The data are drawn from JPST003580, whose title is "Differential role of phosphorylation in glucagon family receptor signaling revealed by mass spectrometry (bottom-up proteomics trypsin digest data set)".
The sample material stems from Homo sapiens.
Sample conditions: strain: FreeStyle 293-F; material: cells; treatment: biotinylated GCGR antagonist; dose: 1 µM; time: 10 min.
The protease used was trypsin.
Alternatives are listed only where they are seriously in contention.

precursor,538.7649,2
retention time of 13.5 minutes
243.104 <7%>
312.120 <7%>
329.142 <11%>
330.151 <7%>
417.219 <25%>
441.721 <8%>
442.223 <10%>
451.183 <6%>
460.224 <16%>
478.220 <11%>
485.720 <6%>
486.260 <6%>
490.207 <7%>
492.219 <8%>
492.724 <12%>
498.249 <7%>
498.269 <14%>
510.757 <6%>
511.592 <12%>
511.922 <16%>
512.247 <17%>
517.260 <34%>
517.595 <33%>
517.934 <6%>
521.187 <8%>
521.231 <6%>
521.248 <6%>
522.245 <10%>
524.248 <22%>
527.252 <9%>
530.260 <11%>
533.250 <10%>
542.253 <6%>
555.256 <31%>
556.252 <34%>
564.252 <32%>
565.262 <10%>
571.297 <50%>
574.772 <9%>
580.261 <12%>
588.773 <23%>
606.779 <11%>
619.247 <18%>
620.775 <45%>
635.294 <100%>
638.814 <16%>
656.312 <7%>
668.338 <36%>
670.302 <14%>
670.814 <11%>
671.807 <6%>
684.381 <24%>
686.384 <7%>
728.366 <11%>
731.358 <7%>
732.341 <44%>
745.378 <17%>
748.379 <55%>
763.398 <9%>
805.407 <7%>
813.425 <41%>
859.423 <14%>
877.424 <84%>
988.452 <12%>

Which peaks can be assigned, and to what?
mz,ion
417.22,y3
564.25,y4
635.29,y5
748.38,y6
877.42,y7
329.14,b3
442.22,b4
571.30,y5-CH4SO
684.38,y6-CH4SO
731.36,y6-NH3
859.42,y7-H2O
988.45,y8-NH3
312.12,b3-NH3
460.22,internal-IAM[Oxidation]Q

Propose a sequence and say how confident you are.
#1 AQEIAM[Oxidation]QNR - 99%

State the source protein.
Methylcrotonoyl-CoA carboxylase beta chain, mitochondrial (MCCC2, Q9HCC0), residues 156 to 164.